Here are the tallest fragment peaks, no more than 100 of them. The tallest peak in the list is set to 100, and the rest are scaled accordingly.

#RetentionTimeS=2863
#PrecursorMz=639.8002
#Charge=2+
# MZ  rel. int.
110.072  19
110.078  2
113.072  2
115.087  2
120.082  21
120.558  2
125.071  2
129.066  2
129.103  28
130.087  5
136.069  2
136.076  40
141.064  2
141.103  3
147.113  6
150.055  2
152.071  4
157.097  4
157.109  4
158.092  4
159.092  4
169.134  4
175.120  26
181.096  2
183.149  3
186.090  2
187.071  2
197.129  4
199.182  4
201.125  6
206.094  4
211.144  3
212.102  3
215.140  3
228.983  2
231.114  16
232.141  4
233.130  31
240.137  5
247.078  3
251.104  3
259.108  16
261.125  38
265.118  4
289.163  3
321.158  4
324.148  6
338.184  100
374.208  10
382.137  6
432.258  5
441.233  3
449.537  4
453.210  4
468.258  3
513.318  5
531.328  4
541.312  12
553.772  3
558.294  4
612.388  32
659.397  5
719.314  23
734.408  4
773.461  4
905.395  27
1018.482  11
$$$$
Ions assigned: 175.120 (y1 +R), 338.184 (y2 +Y), 453.210 (y3 +D), 719.314 (y5 +HE), 905.395 (y6 +W), 1018.482 (y7 +I), 261.125 (b2 +PY), 374.208 (b3 +I), 157.109 (y1-H2O), 158.092 (y1-NH3), 321.158 (y2-NH3), 233.130 (a2), 324.148 (int WH), 382.137 (int HED), 110.072 (Imm-H), 136.076 (Imm-Y), 159.092 (Imm-W)
Proposed peptides:
- PYIWHEDYR (near certain)
Modified residues: none
Elemental formula: C61H79N15O16
Calculated mass: 1277.5829 Da
Intensity explained: 57%
Protein's organism: Homo sapiens
Observed mass: 1277.586 Da
Order taken from the database: P1-Y2, H5-E6

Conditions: The sample was prepared from Homo sapiens. The data were collected using HCD fragmentation.